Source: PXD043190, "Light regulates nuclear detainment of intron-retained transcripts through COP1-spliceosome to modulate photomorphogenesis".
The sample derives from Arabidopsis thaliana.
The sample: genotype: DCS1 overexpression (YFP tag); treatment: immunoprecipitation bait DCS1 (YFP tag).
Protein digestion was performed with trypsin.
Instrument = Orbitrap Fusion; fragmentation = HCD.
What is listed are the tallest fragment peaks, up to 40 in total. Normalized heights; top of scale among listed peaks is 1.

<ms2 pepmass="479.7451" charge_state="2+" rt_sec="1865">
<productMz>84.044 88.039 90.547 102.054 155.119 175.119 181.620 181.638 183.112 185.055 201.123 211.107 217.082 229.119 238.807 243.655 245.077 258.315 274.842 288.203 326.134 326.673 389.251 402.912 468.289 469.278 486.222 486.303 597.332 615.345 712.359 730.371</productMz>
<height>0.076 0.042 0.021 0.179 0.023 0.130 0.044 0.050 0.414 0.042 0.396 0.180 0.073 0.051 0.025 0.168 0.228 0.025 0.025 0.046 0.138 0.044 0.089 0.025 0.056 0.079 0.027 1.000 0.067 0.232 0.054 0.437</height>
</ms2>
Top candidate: EVDEPTLR
Estimated confidence: confident
Alternatives: nothing close
PTMs: none
Molecular formula: C40H67N11O16
Calculated mass: 957.4767 Da
Explained intensity: 83%
Bonds covered: 6 of 7
Precursor neutral mass: 957.476 Da
Peptide ends: one end was not made by the enzyme
Order taken from the database: E1-V2
What each peak is:
84.044	immonium E-H2O
88.039	immonium D
102.054	a1+
175.119	y1+
201.123	a2+
211.107	b2-H2O+
217.082	internal-DE-CO
229.119	b2+
243.655	y4++
245.077	internal-DE
288.203	y2+
326.134	b3-H2O+
389.251	y3+
468.289	y4-H2O+
469.278	y4-NH3+
486.303	y4+
597.332	y5-H2O+
615.345	y5+
712.359	y6-H2O+
730.371	y6+